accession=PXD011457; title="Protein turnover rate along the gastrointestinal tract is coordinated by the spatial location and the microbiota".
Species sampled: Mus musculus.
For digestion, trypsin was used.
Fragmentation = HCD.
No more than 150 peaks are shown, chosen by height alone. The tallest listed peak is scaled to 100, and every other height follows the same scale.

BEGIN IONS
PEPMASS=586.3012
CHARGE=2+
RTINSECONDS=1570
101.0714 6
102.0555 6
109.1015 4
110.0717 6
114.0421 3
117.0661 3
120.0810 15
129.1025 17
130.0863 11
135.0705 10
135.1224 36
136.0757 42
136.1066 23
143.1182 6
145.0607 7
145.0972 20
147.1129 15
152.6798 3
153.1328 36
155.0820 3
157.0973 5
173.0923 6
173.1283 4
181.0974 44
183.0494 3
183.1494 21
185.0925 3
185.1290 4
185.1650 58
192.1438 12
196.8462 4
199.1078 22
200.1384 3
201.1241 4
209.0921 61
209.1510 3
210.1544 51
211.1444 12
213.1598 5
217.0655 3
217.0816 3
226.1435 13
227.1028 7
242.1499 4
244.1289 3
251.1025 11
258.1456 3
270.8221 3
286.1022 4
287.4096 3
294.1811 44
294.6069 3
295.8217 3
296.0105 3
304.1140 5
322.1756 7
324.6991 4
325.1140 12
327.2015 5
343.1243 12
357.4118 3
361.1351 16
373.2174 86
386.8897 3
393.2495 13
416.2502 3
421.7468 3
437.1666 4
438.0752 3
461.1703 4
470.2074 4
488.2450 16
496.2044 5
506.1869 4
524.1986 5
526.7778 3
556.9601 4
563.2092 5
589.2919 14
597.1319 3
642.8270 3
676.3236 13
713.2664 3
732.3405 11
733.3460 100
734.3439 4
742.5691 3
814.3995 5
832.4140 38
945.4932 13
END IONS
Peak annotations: 153.13 is y1; 210.15 is y2; 373.22 is y3; 488.25 is y4; 589.29 is y5; 676.32 is y6; 733.35 is y7; 832.41 is y8; 945.49 is y9; 227.10 is b2; 135.12 is y1-H2O; 136.11 is y1-NH3; 192.14 is y2-H2O; 814.40 is y8-H2O; 209.09 is b2-H2O; 322.18 is b3-H2O; 102.06 is a1; 199.11 is a2; 117.07 is internal-GS-CO; 129.10 is internal-VG-CO; 145.06 is internal-GS; 157.10 is internal-VG; 183.15 is internal-PI-CO; 185.17 is internal-IV-CO; 211.14 is internal-PI; 213.16 is internal-IV; 217.08 is internal-TD; 244.13 is internal-VGS; 286.10 is internal-STD-H2O; 304.11 is internal-STD; 361.14 is internal-GSTD; 437.17 is internal-TDYG; 136.08 is Y immonium; 734.34 is y7 isotope
Candidate peptides:
- EPIVGSTDYGK[Label:13C(6)] (confidence 99%)
Mods: a heavy SILAC label on K11
Molecular formula: C45[13C]6H80N12O19
Precursor error: +1.2 ppm
Intensity explained: 66%
Backbone bonds with an ion: 9 of 10
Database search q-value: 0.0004
From protein: Spectrin alpha chain, non-erythrocytic 1 (Sptan1, P16546)
Organism: Mus musculus
Order taken from the database: E1-P2